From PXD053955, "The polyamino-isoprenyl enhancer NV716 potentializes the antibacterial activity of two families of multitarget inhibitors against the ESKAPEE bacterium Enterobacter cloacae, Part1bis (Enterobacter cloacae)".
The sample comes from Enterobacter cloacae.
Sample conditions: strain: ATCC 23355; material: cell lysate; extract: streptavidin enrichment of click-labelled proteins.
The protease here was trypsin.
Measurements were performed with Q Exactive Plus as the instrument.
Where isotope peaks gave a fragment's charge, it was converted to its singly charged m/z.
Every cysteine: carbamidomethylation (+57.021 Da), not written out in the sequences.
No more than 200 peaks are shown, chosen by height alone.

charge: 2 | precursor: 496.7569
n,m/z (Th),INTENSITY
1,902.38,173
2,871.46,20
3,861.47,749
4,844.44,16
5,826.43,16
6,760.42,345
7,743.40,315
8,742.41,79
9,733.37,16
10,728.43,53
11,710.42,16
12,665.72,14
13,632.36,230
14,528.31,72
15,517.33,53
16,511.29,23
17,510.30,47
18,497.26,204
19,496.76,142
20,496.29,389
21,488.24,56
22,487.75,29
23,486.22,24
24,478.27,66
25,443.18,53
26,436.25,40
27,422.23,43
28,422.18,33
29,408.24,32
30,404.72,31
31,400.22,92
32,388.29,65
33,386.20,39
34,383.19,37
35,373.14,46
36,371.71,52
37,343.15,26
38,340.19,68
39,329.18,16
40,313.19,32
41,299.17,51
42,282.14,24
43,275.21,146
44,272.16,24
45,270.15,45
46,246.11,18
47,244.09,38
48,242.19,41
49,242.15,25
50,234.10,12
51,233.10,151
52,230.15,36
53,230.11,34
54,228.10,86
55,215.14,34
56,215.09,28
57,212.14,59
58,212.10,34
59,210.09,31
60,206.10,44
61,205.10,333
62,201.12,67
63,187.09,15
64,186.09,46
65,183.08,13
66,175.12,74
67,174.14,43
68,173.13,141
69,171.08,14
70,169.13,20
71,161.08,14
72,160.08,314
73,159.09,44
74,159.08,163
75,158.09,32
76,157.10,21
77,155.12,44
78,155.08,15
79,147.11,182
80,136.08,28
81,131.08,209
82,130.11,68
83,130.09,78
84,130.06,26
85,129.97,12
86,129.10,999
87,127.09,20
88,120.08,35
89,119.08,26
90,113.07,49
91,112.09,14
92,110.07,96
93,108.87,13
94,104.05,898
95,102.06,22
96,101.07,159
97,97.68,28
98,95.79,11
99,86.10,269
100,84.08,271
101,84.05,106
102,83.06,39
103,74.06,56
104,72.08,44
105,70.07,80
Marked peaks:
immonium T: 74.06
immonium E-18: 84.05
immonium K-17: 84.08
immonium L/I: 86.10
immonium Q: 101.07
immonium E: 102.06
immonium M: 104.05
y1-18: 129.10
y1-17: 130.09
y1: 147.11
a2: 205.10
a2 iso1: 206.10
int(TQ-18): 212.10
b2-18: 215.09
int(TQ): 230.11
b2: 233.10
b2 iso1: 234.10
int(LK): 242.19
int(QD): 244.09
y2: 275.21
b3-18: 343.15
y6-18^2+: 371.71
int(QDE): 373.14
y3: 388.29
y7-18^2+: 422.23
int(QDEL): 486.22
parent-18^2+: 487.75
parent-17^2+: 488.24
parent^2+: 496.76
y4: 517.33
y5: 632.36
y6-18: 742.41
y6-17: 743.40
y6: 760.42
y7-17: 844.44
y7: 861.47
First choice: MTQDELKK
Certainty: 0.99
Calculated monoisotopic mass: 991.5008 Da | Precursor mass error: -1.6 ppm | Share of listed intensity explained: 61% | Backbone bonds with an ion: 7 of 7 | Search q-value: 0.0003 | Protein's organism: Enterobacter cloacae | Observed mass: 991.499 Da